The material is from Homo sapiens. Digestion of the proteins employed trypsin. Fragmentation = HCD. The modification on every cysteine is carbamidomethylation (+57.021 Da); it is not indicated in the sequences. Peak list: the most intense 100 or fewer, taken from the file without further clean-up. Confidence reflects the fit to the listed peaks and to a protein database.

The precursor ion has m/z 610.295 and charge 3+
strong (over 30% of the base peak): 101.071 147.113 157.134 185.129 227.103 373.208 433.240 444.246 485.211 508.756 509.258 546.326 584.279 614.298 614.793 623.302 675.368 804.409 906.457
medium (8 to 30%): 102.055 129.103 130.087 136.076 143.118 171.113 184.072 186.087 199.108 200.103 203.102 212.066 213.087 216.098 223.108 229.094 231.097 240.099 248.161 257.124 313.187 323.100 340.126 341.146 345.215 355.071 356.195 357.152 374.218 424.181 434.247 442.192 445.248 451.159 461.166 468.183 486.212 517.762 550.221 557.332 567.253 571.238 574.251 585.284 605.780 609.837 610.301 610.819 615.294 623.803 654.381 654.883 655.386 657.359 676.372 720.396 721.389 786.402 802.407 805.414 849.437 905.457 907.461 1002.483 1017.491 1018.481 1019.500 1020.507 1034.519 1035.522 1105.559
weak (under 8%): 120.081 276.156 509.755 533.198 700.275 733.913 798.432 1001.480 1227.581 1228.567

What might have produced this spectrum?
NNQQVPENTEELGQTK
P(correct): 99%

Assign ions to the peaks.
584.279: b5
433.240: y4
675.368: y6
623.302: y11++
485.211: b4
101.071: Q immonium
614.793: y11-NH3++
546.326: y5
147.113: y1
614.298: y11-H2O++
804.409: y7
567.253: b5-NH3
341.146: PEN internal
357.152: b3
248.161: y2
129.103: y1-H2O
229.094: b2
1019.500: y9
623.803: y11++ M+1
905.457: y8
615.294: y11-NH3++ M+1
340.126: b3-NH3
676.372: y6 M+1
130.087: y1-NH3
468.183: b4-NH3
102.055: E immonium
212.066: b2-NH3
805.414: y7 M+1
657.359: y6-H2O
585.284: b5 M+1
1002.483: y9-NH3
571.238: PENTE internal
486.212: b4 M+1
786.402: y7-H2O
442.192: PENT internal
356.195: QQV internal
434.247: y4 M+1
1020.507: y9 M+1
700.275: PENTEE internal
1227.581: y11-H2O
1228.567: y11-NH3

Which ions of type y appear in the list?
y1, y2, y4, y5, y6, y7, y8, y9 and y11.

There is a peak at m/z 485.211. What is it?
Ion b4 is the peak at m/z 485.211: the first 4 residues (NNQQ), charge 1+.

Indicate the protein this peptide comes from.
THUMP domain-containing protein 1 (THUMPD1, Q9NXG2), residues 305 to 320.